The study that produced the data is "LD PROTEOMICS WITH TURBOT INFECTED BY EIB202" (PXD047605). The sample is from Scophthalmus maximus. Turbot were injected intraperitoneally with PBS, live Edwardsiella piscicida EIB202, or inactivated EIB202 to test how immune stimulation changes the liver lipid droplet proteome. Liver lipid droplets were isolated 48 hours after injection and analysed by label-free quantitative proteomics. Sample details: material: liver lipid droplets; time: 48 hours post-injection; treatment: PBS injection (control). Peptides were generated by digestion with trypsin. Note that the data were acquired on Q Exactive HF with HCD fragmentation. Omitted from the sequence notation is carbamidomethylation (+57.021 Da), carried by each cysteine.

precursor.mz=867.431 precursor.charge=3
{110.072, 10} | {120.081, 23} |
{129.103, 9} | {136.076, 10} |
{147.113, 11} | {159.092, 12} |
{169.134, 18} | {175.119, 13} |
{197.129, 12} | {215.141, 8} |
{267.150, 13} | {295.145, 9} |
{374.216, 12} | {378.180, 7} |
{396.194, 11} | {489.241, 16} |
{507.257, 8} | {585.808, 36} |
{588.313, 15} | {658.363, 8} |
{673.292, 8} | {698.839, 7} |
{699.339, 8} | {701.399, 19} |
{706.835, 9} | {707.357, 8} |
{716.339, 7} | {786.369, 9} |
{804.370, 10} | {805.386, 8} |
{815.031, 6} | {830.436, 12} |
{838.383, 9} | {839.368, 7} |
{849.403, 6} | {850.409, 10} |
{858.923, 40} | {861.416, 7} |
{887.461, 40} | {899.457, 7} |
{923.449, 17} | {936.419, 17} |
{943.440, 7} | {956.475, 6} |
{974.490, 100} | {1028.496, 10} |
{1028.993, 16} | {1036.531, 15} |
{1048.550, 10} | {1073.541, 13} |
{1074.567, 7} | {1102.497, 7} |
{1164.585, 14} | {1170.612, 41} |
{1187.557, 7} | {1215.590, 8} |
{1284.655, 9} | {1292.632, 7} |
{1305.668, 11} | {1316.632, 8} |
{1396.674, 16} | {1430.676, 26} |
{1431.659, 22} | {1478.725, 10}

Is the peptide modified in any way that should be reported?
Nope.

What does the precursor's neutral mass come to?
Neutral mass = 3 × (m/z − 1.00728) = 2599.271 Da.

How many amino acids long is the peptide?
25 residues in total.

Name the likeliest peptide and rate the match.
1. FFTVPHDGGGSLTNPVSGELVDAQR: high

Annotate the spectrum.
Imm-H: 110.07
Imm-F: 120.08
int(VP-CO): 169.13
y1: 175.12
int(VP): 197.13
int(LT): 215.14
a2: 267.15
b2: 295.15
y3: 374.22
b3-H2O: 378.18
b3: 396.19
y4: 489.24
y11^2: 585.81
y5: 588.31
y6: 701.40
b14-H2O^2: 706.84
b16-NH3^2: 805.39
y7: 830.44
p-H2O^3: 861.42
y8: 887.46
y9-H2O: 956.48
y9: 974.49
b11: 1102.50
y11: 1170.61
b12: 1215.59
y12: 1284.66
b13: 1316.63
b14: 1430.68